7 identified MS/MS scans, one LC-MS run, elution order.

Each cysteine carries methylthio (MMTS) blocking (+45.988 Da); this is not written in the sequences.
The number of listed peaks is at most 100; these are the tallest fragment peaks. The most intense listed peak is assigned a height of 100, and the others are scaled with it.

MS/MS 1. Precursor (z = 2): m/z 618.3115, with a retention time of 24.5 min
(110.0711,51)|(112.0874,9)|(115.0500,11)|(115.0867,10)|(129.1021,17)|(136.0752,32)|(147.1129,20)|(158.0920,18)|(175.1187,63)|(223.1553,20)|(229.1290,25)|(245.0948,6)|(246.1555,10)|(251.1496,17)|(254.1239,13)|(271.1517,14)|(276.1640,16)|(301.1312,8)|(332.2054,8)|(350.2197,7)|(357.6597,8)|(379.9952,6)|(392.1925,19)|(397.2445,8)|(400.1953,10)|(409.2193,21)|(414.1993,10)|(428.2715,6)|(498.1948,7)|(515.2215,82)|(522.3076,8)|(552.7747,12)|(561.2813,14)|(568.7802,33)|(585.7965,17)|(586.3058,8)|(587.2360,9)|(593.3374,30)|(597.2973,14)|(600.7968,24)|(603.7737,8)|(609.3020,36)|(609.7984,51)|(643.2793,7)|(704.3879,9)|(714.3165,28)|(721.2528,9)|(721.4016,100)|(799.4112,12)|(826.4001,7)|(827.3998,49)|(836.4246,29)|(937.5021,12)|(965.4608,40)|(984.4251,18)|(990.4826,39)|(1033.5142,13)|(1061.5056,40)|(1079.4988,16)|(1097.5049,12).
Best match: GGREDQALYAR
Confidence in the match: 0.99
Next best: none found
Fragment annotation: 175.1187 -> y1 | 246.1555 -> y2 | 409.2193 -> y3 | 522.3076 -> y4 | 593.3374 -> y5 | 721.4016 -> y6 | 836.4246 -> y7 | 965.4608 -> y8 | 561.2813 -> y9^2 | 115.0500 -> b2 | 271.1517 -> b3 | 400.1953 -> b4 | 515.2215 -> b5 | 643.2793 -> b6 | 714.3165 -> b7 | 357.6597 -> b7^2 | 827.3998 -> b8 | 414.1993 -> b8^2 | 990.4826 -> b9 | 1061.5056 -> b10 | 158.0920 -> y1-NH3 | 229.1290 -> y2-NH3 | 392.1925 -> y3-NH3 | 552.7747 -> y9-NH3^2 | 254.1239 -> b3-NH3 | 498.1948 -> b5-NH3 | 609.3020 -> precursor-H2O^2 | 609.7984 -> precursor-NH3^2 | 112.0874 -> immonium R-NH3 | 136.0752 -> immonium Y

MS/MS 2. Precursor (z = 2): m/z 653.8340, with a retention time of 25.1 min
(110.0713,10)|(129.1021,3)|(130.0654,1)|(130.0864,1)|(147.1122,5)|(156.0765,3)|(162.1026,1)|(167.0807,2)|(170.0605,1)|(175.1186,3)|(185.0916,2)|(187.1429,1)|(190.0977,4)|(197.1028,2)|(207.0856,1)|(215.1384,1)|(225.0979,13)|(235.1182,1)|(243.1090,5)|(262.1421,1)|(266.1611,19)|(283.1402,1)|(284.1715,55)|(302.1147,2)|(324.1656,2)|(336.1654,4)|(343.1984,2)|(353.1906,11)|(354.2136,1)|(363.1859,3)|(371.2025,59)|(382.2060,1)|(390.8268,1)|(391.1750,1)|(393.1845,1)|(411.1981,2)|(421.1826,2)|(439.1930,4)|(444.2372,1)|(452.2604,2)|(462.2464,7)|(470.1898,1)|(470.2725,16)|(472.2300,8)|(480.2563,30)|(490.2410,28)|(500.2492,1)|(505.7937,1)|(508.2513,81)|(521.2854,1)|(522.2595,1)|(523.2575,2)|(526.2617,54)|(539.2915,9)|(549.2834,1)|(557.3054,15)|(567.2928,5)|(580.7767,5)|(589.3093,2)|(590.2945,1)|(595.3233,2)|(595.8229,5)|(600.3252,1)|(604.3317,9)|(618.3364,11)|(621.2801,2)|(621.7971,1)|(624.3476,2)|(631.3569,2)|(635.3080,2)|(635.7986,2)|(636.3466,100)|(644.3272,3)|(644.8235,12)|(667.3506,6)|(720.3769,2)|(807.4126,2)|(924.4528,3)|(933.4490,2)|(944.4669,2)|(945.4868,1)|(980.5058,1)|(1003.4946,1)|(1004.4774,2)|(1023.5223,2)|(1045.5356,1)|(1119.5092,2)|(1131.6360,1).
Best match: RGFPVYSHTDK
Confidence in the match: 0.90
Next best: none found
Fragment annotation: 147.1122 -> y1 | 262.1421 -> y2 | 363.1859 -> y3 | 500.2492 -> y4 | 720.3769 -> b6 | 807.4126 -> b7 | 944.4669 -> b8 | 1045.5356 -> b9 | 523.2575 -> b9^2 | 580.7767 -> b10^2 | 129.1021 -> y1-H2O | 130.0864 -> y1-NH3 | 197.1028 -> b2-NH3 | 644.8235 -> precursor-H2O^2 | 110.0713 -> immonium H

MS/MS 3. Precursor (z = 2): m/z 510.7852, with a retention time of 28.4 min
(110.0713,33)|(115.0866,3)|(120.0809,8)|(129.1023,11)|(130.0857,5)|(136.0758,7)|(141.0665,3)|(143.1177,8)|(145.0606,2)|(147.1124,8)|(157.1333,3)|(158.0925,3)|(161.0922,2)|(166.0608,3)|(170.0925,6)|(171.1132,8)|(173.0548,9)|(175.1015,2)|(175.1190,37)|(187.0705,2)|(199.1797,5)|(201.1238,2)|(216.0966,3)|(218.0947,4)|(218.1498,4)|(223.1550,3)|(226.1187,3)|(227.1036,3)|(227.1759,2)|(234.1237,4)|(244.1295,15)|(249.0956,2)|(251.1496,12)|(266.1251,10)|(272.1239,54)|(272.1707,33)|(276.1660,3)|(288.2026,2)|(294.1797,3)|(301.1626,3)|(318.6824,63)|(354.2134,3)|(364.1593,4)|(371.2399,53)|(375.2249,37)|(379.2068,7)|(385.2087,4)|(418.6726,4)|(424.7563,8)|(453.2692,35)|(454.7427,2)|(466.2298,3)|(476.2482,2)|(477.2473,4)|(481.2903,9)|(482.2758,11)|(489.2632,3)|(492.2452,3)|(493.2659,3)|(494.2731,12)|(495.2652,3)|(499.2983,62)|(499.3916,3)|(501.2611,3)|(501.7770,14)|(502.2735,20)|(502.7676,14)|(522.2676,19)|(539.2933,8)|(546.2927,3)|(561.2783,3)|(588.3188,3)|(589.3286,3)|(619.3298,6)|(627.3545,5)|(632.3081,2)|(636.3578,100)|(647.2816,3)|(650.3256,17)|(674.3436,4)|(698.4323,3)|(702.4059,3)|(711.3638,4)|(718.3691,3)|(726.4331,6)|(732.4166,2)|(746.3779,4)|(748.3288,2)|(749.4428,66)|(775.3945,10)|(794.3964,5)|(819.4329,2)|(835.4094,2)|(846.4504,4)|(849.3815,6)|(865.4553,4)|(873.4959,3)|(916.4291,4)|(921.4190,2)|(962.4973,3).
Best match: DGVLHQPVR
Confidence in the match: 0.99
Next best: none found
Fragment annotation: 175.1190 -> y1 | 371.2399 -> y3 | 499.2983 -> y4 | 636.3578 -> y5 | 318.6824 -> y5^2 | 749.4428 -> y6 | 375.2249 -> y6^2 | 424.7563 -> y7^2 | 453.2692 -> y8^2 | 173.0548 -> b2 | 272.1239 -> b3 | 385.2087 -> b4 | 522.2676 -> b5 | 650.3256 -> b6 | 846.4504 -> b8 | 158.0925 -> y1-NH3 | 354.2134 -> y3-NH3 | 481.2903 -> y4-H2O | 482.2758 -> y4-NH3 | 619.3298 -> y5-NH3 | 732.4166 -> y6-NH3 | 145.0606 -> a2 | 244.1295 -> a3 | 494.2731 -> a5 | 501.7770 -> precursor-H2O^2 | 502.2735 -> precursor-NH3^2 | 223.1550 -> int. LH-CO | 226.1187 -> int. QP | 251.1496 -> int. LH | 266.1251 -> int. HQ | 379.2068 -> int. LHQ | 110.0713 -> immonium H

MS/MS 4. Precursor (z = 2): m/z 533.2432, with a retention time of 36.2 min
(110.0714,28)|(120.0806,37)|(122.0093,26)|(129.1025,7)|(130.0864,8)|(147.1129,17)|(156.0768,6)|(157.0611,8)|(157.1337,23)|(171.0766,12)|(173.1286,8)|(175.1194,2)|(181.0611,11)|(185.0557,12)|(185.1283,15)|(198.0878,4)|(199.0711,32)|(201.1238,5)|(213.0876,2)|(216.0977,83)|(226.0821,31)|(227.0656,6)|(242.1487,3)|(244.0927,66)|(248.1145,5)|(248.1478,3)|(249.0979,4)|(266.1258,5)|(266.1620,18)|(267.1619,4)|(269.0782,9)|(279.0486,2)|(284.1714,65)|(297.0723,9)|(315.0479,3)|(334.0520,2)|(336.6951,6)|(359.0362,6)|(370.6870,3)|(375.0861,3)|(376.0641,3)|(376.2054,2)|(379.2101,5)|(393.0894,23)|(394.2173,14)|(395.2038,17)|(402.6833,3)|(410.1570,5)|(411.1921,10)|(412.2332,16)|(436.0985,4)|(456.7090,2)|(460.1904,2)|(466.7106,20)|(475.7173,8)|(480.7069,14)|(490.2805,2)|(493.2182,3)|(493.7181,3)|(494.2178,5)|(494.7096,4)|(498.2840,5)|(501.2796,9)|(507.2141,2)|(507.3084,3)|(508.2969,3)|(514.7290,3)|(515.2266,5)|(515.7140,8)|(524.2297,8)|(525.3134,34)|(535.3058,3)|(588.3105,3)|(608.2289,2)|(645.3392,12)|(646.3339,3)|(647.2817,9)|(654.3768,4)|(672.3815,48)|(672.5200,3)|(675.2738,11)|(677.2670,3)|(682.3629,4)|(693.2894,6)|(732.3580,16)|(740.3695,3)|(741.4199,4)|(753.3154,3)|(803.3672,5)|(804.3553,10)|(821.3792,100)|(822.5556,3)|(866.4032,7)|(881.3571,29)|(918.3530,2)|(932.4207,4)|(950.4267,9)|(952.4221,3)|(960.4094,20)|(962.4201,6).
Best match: ALCSGSPTQR
Confidence in the match: 0.85
Next best: none of these (confidence 0.15)
Fragment annotation: 175.1194 -> y1 | 501.2796 -> y4 | 588.3105 -> y5 | 645.3392 -> y6 | 732.3580 -> y7 | 881.3571 -> y8 | 185.1283 -> b2 | 157.1337 -> a2

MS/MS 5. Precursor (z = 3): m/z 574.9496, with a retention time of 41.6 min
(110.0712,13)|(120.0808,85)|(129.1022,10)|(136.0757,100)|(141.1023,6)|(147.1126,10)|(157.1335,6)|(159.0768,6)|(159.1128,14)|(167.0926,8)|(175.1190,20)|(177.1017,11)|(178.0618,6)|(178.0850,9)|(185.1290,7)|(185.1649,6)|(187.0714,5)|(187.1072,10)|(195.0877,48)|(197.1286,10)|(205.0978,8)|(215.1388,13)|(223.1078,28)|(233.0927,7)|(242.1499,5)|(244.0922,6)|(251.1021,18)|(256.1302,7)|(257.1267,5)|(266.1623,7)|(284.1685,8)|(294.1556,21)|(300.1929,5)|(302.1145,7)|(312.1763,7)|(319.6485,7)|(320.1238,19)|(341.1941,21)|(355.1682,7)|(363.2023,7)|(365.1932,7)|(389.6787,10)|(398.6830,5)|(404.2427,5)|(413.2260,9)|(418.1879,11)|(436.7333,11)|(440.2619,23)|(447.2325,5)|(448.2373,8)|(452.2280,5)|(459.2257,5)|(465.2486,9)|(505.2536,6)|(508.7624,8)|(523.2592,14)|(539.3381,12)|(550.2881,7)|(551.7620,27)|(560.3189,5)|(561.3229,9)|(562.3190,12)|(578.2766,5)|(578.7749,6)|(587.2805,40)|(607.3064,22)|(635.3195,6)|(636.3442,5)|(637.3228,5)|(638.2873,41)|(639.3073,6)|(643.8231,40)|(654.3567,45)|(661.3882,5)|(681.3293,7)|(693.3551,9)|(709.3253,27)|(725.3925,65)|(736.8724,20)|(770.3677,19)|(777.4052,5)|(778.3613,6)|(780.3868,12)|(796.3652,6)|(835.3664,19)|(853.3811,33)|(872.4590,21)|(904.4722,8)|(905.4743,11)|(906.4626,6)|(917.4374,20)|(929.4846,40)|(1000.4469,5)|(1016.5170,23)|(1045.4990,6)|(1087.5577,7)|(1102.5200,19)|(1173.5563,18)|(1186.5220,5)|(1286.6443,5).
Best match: YSSVIAGQFYGHTHR
Confidence in the match: 0.99
Next best: none found
Fragment annotation: 175.1190 -> y1 | 312.1763 -> y2 | 413.2260 -> y3 | 607.3064 -> y5 | 770.3677 -> y6 | 917.4374 -> y7 | 459.2257 -> y7^2 | 1045.4990 -> y8 | 1102.5200 -> y9 | 551.7620 -> y9^2 | 587.2805 -> y10^2 | 1286.6443 -> y11 | 643.8231 -> y11^2 | 693.3551 -> y12^2 | 736.8724 -> y13^2 | 780.3868 -> y14^2 | 251.1021 -> b2 | 550.2881 -> b5 | 1173.5563 -> b11 | 578.2766 -> y10-H2O^2 | 578.7749 -> y10-NH3^2 | 233.0927 -> b2-H2O | 320.1238 -> b3-H2O | 223.1078 -> a2 | 157.1335 -> int. IA-CO | 159.1128 -> int. SV-CO | 167.0926 -> int. GH-CO | 185.1290 -> int. IA | 187.1072 -> int. SV | 195.0877 -> int. GH | 242.1499 -> int. IAG | 257.1267 -> int. AGQ | 300.1929 -> int. SVI | 110.0712 -> immonium H | 120.0808 -> immonium F | 136.0757 -> immonium Y

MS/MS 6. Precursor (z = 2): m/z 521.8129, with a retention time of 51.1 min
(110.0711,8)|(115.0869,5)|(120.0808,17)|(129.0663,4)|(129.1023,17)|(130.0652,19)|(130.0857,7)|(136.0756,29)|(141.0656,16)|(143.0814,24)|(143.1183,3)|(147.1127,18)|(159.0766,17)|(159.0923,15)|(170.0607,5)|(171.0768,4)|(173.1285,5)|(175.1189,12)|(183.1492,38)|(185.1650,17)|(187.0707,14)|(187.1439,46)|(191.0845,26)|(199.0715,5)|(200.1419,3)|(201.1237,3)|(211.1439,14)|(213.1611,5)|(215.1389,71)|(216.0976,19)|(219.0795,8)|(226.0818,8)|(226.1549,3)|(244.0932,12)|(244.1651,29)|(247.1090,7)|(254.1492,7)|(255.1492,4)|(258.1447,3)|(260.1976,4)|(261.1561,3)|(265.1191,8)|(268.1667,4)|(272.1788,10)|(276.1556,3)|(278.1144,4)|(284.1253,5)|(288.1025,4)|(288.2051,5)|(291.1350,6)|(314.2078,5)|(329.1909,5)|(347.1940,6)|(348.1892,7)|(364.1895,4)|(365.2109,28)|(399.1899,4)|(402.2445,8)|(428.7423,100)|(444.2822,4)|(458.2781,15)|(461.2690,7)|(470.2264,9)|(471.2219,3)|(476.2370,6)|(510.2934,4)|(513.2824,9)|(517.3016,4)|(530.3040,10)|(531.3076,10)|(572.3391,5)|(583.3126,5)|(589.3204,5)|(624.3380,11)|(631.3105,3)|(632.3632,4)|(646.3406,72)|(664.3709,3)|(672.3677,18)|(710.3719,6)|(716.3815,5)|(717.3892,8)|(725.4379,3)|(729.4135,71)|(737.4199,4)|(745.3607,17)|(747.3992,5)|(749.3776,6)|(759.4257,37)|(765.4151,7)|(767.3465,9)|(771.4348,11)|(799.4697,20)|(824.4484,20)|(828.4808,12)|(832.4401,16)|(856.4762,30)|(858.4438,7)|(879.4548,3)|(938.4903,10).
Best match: TLVPATEAIK
Confidence in the match: 0.98
Next best: none found
Fragment annotation: 147.1127 -> y1 | 260.1976 -> y2 | 632.3632 -> y6 | 729.4135 -> y7 | 365.2109 -> y7^2 | 828.4808 -> y8 | 215.1389 -> b2 | 314.2078 -> b3 | 129.1023 -> y1-H2O | 130.0857 -> y1-NH3 | 765.4151 -> b8-H2O | 187.1439 -> a2 | 268.1667 -> int. VPA | 399.1899 -> int. PATE | 470.2264 -> int. PATEA | 583.3126 -> int. PATEAI
Probable co-eluting peptide: ADPLGLEAEK, 2+, precursor 521.78. Ions: 187.0707 -> b2 | 276.1556 -> y2 | 284.1253 -> b3 | 347.1940 -> y3 | 476.2370 -> y4 | 589.3204 -> y5 | 646.3406 -> y6 | 759.4257 -> y7 | 856.4762 -> y8

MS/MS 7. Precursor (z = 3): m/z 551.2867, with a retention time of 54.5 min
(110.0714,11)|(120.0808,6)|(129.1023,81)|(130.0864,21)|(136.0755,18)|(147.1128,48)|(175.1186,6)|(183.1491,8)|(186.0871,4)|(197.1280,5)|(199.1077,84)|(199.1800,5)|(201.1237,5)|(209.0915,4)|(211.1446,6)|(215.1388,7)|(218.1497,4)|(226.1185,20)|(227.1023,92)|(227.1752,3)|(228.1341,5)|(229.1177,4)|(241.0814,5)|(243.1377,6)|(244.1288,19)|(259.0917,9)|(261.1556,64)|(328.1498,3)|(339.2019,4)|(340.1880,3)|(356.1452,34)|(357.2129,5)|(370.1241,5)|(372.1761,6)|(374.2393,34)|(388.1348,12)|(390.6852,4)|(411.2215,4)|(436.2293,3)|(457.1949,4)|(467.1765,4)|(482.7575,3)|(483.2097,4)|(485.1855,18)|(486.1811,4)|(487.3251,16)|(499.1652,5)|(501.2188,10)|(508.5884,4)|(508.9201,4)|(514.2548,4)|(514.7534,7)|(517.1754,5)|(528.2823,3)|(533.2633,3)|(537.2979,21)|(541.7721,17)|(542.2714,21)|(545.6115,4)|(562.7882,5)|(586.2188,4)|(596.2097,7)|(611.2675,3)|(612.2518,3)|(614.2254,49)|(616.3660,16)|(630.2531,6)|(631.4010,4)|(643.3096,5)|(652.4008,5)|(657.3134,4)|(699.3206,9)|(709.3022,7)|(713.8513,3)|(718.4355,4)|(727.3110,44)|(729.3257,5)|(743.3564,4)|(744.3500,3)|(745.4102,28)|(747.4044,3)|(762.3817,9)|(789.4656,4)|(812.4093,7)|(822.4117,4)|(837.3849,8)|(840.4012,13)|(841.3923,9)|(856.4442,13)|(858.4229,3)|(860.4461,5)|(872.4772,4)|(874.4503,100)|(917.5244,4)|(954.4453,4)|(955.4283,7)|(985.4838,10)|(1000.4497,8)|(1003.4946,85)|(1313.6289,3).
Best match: KPLEALYGHDYFAK
Confidence in the match: 0.99
Next best: none found
Fragment annotation: 147.1128 -> y1 | 218.1497 -> y2 | 528.2823 -> y4 | 643.3096 -> y5 | 390.6852 -> y6^2 | 837.3849 -> y7 | 1000.4497 -> y8 | 1313.6289 -> y11 | 657.3134 -> y11^2 | 713.8513 -> y12^2 | 762.3817 -> y13^2 | 508.5884 -> y13^3 | 652.4008 -> b6 | 872.4772 -> b8 | 562.7882 -> b10^2 | 129.1023 -> y1-H2O | 130.0864 -> y1-NH3 | 201.1237 -> y2-NH3 | 261.1556 -> b5-H2O^2 | 545.6115 -> precursor-NH3^3 | 110.0714 -> immonium H | 120.0808 -> immonium F | 136.0755 -> immonium Y | 508.9201 -> y13^3+i

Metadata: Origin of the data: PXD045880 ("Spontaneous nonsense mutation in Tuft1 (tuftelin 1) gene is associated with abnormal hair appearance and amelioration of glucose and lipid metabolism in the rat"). Sample from Rattus norvegicus. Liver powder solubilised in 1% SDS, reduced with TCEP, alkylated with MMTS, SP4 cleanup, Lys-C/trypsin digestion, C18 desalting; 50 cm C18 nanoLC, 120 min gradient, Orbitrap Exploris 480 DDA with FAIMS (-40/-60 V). Conditions of this sample: strain: BXH6 recombinant inbred; material: liver; genotype: Tuft1 nonsense mutant. Proteolytic enzyme: trypsin. The fragmentation method was HCD, and the measurements were made on Orbitrap Exploris 480.